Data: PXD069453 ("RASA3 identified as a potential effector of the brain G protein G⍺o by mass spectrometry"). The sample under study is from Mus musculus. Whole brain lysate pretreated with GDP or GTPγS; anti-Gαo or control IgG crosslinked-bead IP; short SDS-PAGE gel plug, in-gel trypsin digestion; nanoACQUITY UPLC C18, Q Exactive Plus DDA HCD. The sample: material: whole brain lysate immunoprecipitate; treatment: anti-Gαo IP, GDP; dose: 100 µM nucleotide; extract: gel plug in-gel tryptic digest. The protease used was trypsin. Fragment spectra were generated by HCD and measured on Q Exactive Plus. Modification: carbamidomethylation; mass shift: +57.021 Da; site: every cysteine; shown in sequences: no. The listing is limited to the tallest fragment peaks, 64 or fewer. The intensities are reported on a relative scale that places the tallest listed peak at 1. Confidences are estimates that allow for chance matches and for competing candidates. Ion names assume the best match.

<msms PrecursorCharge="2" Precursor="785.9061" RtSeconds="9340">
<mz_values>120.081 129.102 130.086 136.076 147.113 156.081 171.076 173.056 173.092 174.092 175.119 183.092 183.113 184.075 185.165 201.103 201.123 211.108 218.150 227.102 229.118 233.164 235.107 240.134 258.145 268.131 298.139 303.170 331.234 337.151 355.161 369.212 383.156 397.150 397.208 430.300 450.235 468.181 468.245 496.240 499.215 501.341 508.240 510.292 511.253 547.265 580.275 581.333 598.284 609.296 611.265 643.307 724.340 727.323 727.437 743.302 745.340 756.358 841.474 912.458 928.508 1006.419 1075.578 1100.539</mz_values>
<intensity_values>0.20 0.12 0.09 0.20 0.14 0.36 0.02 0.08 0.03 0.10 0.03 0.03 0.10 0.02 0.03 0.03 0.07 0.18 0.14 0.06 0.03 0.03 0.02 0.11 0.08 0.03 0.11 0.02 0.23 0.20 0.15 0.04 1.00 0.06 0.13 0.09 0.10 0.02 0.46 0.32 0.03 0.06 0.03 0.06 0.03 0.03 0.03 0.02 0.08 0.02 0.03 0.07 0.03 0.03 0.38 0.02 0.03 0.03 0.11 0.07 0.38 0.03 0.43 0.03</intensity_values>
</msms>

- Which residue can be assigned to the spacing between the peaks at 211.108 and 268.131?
  Peak-to-peak difference 57.023; matches glycine (G), residue mass 57.021.

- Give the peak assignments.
  y1 at 147.113; y2 at 218.150; y3 at 331.234; y4 at 430.300; y5 at 501.341; y7 at 727.437; y8 at 841.474; y9 at 928.508; y10 at 1075.578; b2 at 211.108; b3 at 268.131; b4 at 383.156; b5 at 496.240; b6 at 643.307; y1-H2O at 129.102; y1-NH3 at 130.086; y2-NH3 at 201.123; a2 at 183.113; a3 at 240.134; a4 at 355.161; a5 at 468.245; int(GD) at 173.056; int(PE) at 227.102; int(DI) at 229.118; int(FS) at 235.107; int(PEA) at 298.139; int(PEAV) at 397.208; int(PEAVL) at 510.292; int(PEAVLA) at 581.333; immonium F at 120.081

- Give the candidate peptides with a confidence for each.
  * [Gln->pyro-Glu]-QVGDIFSNPEAVLAK (prob. 0.99)